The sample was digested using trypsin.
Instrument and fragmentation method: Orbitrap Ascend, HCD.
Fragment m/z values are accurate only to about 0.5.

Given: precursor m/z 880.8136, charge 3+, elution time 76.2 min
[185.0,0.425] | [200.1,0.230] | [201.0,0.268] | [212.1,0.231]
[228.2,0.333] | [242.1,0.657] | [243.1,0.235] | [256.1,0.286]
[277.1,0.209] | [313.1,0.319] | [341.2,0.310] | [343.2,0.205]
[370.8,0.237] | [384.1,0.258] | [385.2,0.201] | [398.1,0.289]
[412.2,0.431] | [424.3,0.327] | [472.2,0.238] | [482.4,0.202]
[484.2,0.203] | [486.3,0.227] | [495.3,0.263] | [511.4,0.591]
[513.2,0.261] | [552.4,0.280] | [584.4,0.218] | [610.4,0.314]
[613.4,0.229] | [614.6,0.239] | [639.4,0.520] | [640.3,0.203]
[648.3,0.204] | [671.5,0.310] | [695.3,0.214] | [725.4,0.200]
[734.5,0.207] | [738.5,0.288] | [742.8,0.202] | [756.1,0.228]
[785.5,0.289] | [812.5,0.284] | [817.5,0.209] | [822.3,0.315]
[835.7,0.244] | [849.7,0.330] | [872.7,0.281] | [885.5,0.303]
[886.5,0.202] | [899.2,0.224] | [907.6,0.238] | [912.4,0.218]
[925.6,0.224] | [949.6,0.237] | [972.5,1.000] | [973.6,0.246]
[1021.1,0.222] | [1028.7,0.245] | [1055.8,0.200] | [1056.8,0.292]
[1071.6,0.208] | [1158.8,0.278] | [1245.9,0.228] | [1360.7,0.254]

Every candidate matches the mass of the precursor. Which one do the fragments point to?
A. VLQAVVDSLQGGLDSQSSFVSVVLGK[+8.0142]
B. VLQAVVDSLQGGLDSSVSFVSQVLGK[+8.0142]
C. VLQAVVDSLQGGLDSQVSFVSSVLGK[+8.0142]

Choose B, VLQAVVDSLQGGLDSSVSFVSQVLGK[+8.0142].

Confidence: high, 99%
Labelled peaks: 185.0 is a2, 212.1 is y2, 313.1 is a3, 341.2 is b3, 412.2 is b4, 424.3 is y4, 511.4 is b5, 552.4 is y5, 610.4 is b6, 639.4 is y6, 640.3 is y6+i, 725.4 is b7, 738.5 is y7, 785.5 is b16²⁺ or y16-H2O²⁺, 812.5 is b8, 885.5 is y8, 886.5 is y8+i, 907.6 is b9-H2O, 925.6 is b9, 949.6 is y19-H2O²⁺, 972.5 is y9, 973.6 is y9+i, 1056.8 is y21-H2O²⁺, 1071.6 is y10, 1158.8 is b23²⁺ or y11, 1245.9 is y12, 1360.7 is y13